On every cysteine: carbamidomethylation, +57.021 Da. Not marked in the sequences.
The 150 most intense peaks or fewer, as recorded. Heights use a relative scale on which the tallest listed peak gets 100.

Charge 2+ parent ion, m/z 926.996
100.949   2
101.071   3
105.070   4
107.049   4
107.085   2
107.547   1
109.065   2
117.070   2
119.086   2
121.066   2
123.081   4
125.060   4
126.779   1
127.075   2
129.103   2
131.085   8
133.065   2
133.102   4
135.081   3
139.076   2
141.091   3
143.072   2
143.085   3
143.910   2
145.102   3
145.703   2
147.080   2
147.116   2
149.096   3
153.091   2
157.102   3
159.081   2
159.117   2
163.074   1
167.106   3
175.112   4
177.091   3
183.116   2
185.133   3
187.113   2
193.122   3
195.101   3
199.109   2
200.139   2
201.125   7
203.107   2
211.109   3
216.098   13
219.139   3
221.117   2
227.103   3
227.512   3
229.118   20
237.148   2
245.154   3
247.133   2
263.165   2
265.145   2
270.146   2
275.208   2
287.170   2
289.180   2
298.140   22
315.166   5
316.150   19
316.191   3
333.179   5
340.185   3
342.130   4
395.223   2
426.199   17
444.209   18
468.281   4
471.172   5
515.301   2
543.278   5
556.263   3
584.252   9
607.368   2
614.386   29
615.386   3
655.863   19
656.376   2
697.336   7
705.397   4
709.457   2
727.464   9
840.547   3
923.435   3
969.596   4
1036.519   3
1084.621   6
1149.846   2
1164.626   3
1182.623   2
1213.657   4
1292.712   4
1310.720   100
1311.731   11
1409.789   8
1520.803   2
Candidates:
* (fo)-SLSQVPEDEILPELKK	probable
PTMs: formylation on the N-terminus; Chemical formula: C82H137N19O29; Calculated monoisotopic mass: 1851.9830 Da; Bonds covered: 11 of 15; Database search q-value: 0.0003; Protein: Small ribosomal subunit protein uS2m (MRP4, P32902); Protein positions: 60-75; Protein's organism: Saccharomyces cerevisiae; Stretches of unproven order: S1-L2, P12-L14
Annotation: 101.07 Q immonium, 129.10 y1-H2O, 199.11 internal-PE-CO, 201.13 a2, 211.11 b2-H2O, 216.10 internal-SQ, 227.10 internal-PE, 229.12 b2, 275.21 y2, 298.14 b3-H2O, 315.17 internal-SQV, 316.15 b3, 340.19 internal-LPE, 342.13 internal-PED, 426.20 b4-H2O, 444.21 b4, 468.28 internal-PELK, 471.17 internal-PEDE, 543.28 b5, 584.25 internal-PEDEI, 614.39 y5, 615.39 y5 isotope, 655.86 y11++, 697.34 internal-PEDEIL, 705.40 y12++, 709.46 y6-H2O, 727.46 y6, 840.55 y7, 969.60 y8, 1084.62 y9, 1213.66 y10, 1292.71 y11-H2O, 1310.72 y11, 1311.73 y11 isotope, 1409.79 y12

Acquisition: Taxonomy: Saccharomyces cerevisiae. Sample details: material: mitochondria. Protease: trypsin. The experiment used Orbitrap Exploris 480 as its mass spectrometer.